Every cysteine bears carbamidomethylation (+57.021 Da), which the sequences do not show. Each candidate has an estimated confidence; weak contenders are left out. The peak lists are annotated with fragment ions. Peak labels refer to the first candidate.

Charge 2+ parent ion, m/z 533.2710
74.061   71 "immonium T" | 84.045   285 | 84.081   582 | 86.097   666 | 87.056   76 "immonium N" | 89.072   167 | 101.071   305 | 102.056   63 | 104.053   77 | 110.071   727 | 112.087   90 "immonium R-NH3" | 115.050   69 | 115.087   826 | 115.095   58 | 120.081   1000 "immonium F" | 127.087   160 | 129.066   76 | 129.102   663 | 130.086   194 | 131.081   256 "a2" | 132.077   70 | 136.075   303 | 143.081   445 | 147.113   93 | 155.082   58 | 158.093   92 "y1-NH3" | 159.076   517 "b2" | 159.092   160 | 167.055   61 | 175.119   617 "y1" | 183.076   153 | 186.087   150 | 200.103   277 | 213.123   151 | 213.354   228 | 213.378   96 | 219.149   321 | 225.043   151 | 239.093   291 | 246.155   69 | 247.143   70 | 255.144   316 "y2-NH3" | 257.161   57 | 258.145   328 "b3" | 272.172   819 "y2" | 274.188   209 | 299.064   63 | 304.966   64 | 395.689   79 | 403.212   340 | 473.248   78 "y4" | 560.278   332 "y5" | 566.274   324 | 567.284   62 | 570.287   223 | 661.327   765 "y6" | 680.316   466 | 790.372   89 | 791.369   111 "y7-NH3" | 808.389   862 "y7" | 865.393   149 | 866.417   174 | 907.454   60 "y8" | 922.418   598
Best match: SAVFTSNSPR [almost certain]
Modified residues: none
Formula: C45H72N14O16
Calculated mass: 1064.5251 Da
Precursor mass error: +2.2 ppm
Share of listed intensity explained: 37%
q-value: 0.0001
Residues the ladder does not order: S1-A2, N7-S8

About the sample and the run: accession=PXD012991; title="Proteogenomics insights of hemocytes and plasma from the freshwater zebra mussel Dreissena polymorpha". The sample was obtained from Dreissena polymorpha. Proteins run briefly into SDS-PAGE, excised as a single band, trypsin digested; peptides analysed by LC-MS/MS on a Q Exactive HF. The proteins underwent trypsin digestion.